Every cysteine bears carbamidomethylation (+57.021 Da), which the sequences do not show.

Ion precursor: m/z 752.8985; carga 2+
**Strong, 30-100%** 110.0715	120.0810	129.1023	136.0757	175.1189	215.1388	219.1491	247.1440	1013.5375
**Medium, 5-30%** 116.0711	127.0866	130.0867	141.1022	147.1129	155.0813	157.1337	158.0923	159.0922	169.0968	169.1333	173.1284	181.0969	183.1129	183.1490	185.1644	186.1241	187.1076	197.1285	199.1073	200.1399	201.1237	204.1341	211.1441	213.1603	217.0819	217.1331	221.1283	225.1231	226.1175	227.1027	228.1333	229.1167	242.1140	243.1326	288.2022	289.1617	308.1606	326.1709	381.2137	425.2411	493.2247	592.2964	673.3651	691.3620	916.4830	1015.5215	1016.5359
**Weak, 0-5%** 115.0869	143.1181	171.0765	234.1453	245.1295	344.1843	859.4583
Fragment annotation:
120.08: imm(F)
219.15: a2
129.10: y1-H2O
247.14: b2
326.17: int(EPV)
147.11: y1
308.16: int(EPV-H2O)
493.22: y5
425.24: int(PVEV)
204.13: y2
130.09: y1-NH3
592.30: y6
187.11: y2-NH3
691.36: y7
186.12: y2-H2O
Best hit: FVIEPVEVVSSDGK, confident, 99%
Modifications: none | Elemental formula: C68H109N15O23 | Calculated mass: 1503.7821 Da | Error: +0.2 ppm | Matched intensity: 40% | Cleavages seen: 6 of 13 | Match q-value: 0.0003 | Observed mass: 1503.782 Da | Stretches of unproven order: F1-V2, I3-E7, S10-D12

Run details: The sample was digested using trypsin. MS2 fragmentation method: HCD.